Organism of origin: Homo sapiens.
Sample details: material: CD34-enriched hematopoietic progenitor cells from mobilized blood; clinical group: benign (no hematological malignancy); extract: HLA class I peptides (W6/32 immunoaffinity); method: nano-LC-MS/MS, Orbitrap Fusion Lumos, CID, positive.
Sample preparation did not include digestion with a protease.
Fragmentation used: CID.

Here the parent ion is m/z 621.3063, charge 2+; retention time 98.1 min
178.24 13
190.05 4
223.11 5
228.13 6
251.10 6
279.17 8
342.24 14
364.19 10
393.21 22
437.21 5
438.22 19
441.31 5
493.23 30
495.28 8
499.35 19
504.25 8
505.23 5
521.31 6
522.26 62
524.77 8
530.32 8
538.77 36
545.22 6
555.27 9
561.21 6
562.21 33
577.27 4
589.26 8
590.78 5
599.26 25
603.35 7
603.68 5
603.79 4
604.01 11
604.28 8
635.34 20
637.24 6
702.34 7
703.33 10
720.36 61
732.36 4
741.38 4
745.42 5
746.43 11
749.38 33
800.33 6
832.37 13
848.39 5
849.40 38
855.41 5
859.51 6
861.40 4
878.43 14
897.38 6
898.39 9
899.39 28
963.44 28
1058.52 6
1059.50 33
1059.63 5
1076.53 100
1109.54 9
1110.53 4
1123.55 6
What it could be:
* SYLENLENLF | 99%
Molecular formula: C57H84N12O19
Theoretical neutral mass: 1240.5976 Da
Mass error: +0.4 ppm
Backbone bonds with an ion: 8 of 9
Protein match: PC-esterase domain-containing protein 1B (PCED1B, Q96HM7)
Location: 138-147
Protein's organism: Homo sapiens
Order not fixed by the main ion series: S1-Y2
Peaks accounted for:
178.24 13 ?
190.05 4 ?
223.11 5 a2
228.13 6 internal-NL
251.10 6 b2
279.17 8 y2
342.24 14 ?
364.19 10 b3
393.21 22 y3
437.21 5 ?
438.22 19 ?
441.31 5 ?
493.23 30 b4
495.28 8 ?
499.35 19 ?
504.25 8 y4-18
505.23 5 y4-17
521.31 6 ?
522.26 62 y4
524.77 8 ?
530.32 8 ?
538.77 36 ?
545.22 6 ?
555.27 9 ?
561.21 6 ?
562.21 33 ?
577.27 4 ?
589.26 8 b5-18
590.78 5 ?
599.26 25 ?
603.35 7 ?
603.68 5 ?
603.79 4 ?
604.01 11 ?
604.28 8 ?
635.34 20 y5
637.24 6 ?
702.34 7 b6-18
703.33 10 b6-17
720.36 61 b6
732.36 4 y6-17
741.38 4 ?
745.42 5 ?
746.43 11 ?
749.38 33 y6
800.33 6 ?
832.37 13 b7-17
848.39 5 ?
849.40 38 b7
855.41 5 ?
859.51 6 ?
861.40 4 y7-17
878.43 14 y7
897.38 6 ?
898.39 9 ?
899.39 28 ?
963.44 28 b8
1058.52 6 b9-18
1059.50 33 b9-17
1059.63 5 ?
1076.53 100 b9
1109.54 9 ?
1110.53 4 ?
1123.55 6 ?